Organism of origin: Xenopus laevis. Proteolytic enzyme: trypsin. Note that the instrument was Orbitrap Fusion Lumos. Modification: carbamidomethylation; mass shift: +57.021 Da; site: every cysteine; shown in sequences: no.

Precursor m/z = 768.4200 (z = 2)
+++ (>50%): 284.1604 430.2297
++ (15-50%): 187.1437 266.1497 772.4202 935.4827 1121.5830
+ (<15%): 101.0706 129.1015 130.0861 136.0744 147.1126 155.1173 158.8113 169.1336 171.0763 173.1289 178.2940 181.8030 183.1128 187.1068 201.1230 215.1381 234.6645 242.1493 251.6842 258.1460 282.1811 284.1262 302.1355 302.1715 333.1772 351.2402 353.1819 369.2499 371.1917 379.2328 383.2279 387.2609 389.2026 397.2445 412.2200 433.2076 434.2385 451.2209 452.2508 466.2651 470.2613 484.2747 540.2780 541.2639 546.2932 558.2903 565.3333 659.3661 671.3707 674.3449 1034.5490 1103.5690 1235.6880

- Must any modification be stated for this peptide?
  No reportable modification.

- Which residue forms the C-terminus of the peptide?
  Lysine, written K.

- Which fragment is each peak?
  101.0706: Imm-Q
129.1015: y1-18
130.0861: y1-17
136.0744: Imm-Y
147.1126: y1
173.1289: a2
183.1128: b2-18
187.1068: int. SV
187.1437: int. TI-28
201.1230: b2
215.1381: int. TI
242.1493: int. LQ
258.1460: y2-18
284.1262: int. PGE
284.1604: b3-18
302.1715: b3
333.1772: y3
389.2026: int. STIS
397.2445: b4-18
412.2200: y4-18
430.2297: y4
451.2209: int. SVYT
484.2747: b5-18
540.2780: y5-18
541.2639: y5-17
558.2903: y5
671.3707: y6
772.4202: y7
935.4827: y8
1034.5490: y9
1103.5690: y10-18
1121.5830: y10

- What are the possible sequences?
  1. LSTISVYTLQPGEK (prob. 0.99)

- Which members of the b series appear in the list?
  b2 and b3.